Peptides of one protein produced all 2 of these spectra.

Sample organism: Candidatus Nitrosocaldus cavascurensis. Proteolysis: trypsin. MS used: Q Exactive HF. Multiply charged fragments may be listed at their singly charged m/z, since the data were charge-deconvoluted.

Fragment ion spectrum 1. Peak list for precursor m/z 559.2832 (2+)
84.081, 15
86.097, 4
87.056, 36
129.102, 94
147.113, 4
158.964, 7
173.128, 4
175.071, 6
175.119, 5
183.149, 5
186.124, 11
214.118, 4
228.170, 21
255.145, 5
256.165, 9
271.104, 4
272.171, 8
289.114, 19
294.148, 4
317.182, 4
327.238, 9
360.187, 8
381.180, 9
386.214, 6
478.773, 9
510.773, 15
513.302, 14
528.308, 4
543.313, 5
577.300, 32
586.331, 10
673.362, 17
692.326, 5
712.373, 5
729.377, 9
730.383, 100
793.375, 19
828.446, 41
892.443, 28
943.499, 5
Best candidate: SSNVGSSINPR [0.99]
Fragment ions: 175.12 = y1 +R, 272.17 = y2 +P, 386.21 = y3 +N, 586.33 = y5 +SI, 673.36 = y6 +S, 730.38 = y7 +G, 943.50 = y9 +NV, 175.07 = b2 +SS, 289.11 = b3 +N, 255.15 = y2-NH3, 712.37 = y7-H2O, 271.10 = b3-H2O, 86.10 = imm L/I, 87.06 = imm N

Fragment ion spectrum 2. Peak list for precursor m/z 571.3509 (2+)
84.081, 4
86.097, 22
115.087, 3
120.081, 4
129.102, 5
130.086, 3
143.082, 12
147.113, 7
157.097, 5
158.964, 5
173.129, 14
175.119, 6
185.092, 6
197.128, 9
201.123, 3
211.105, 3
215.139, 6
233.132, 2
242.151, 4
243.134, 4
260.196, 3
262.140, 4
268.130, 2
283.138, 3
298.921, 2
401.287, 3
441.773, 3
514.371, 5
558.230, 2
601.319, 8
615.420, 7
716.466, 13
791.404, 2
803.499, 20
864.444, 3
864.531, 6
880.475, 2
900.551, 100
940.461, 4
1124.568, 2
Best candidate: AAVPSTTILLR [0.99]
Fragment ions: 175.12 = y1 +R, 401.29 = y3 +LL, 514.37 = y4 +I, 615.42 = y5 +T, 716.47 = y6 +T, 803.50 = y7 +S, 900.55 = y8 +P, 143.08 = b2 +AA, 242.15 = b3 +V, 441.77 = y8-H2O^2, 115.09 = a2, 157.10 = int PS-CO, 185.09 = int PS, 197.13 = int VP, 215.14 = int TI, 86.10 = imm L/I

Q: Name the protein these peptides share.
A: Putative adhesin (NCAV_1344, A0A2K5AS86).

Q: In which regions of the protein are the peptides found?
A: SSNVGSSINPR (216-226), AAVPSTTILLR (464-474).

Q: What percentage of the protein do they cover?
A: The peptides include 22 of the 1032 residues of the protein (2%).